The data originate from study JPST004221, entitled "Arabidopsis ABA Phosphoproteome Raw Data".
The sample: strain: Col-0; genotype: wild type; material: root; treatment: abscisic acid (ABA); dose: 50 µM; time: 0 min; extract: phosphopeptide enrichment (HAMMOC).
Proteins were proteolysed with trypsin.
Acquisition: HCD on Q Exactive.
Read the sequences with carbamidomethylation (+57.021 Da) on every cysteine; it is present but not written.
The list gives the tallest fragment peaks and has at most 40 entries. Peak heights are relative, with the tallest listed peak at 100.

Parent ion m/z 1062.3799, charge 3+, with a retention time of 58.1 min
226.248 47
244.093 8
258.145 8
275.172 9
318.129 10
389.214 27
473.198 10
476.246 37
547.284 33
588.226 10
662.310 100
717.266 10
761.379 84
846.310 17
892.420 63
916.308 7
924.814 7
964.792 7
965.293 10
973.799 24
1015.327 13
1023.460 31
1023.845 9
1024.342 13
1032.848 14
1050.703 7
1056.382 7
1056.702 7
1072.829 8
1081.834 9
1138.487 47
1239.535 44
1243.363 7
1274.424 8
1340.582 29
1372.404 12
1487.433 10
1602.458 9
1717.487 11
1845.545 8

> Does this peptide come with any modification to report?
Yes. What should be reported: phosphorylation on S9.

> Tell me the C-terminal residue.
That is lysine (K).

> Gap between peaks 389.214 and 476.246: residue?
For a gap of 87.032, the match is serine (S), with residue mass 87.032.

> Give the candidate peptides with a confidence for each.
  VSNGDDEES[Phospho]DDEDDDQTTDMMVDASNQK, 99%

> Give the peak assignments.
244.09,int. DQ
258.15,y2-NH3
275.17,y2
318.13,int. TTD
389.21,y3
473.20,b5
476.25,y4
547.28,y5
588.23,b6
662.31,y6
717.27,b7
761.38,y7
846.31,b8
892.42,y8
1023.46,y9
1056.38,precursor-H2O(3+)
1056.70,precursor-NH3(3+)
1138.49,y10
1239.54,y11
1243.36,b11
1274.42,b12-H3PO4
1340.58,y12
1372.40,b12
1487.43,b13
1602.46,b14
1717.49,b15
1845.55,b16